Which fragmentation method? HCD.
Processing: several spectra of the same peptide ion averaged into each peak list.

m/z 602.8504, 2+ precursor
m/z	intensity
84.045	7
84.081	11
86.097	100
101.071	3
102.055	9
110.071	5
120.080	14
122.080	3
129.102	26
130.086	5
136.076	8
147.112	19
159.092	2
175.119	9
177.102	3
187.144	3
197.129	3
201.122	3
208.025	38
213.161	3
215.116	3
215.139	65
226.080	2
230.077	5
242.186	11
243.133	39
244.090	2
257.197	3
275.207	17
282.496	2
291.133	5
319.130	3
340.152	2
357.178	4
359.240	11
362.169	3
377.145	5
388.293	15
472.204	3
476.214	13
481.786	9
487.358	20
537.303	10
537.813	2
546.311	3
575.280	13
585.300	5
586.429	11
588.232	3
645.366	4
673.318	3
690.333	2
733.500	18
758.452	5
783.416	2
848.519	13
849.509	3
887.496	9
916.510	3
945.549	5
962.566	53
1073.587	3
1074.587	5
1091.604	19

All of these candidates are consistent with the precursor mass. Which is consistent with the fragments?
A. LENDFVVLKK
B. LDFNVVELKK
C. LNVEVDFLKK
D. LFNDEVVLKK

Candidate A: LENDFVVLKK.

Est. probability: 0.99
Peak labels: 86.097 [imm L/I], 215.139 [a2+], 962.566 [y8+], 243.133 [b2+], 129.102 [y1-H2O+], 487.358 [y4+], 1091.604 [y9+], 147.112 [y1+], 733.500 [y6+], 275.207 [y2+], 388.293 [y3+], 120.080 [imm F], 848.519 [y7+], 476.214 [int NDFV], 84.081 [imm K-NH3], 242.186 [int LK], 586.429 [y5+], 537.303 [y9-H2O++], 481.786 [y8++], 102.055 [imm E], 84.045 [imm E-H2O], 377.145 [int NDF], 1074.587 [y9-NH3+], 230.077 [int ND], 130.086 [y1-NH3+], 945.549 [y8-NH3+], 357.178 [b3+], 472.204 [b4+], 1073.587 [y9-H2O+], 213.161 [int VL], 362.169 [int DFV], 849.509 [y7+ 13C], 257.197 [y2-H2O+], 546.311 [y9++], 244.090 [int EN], 340.152 [b3-NH3+], 537.813 [y9-H2O++ 13C], 226.080 [int EN-H2O]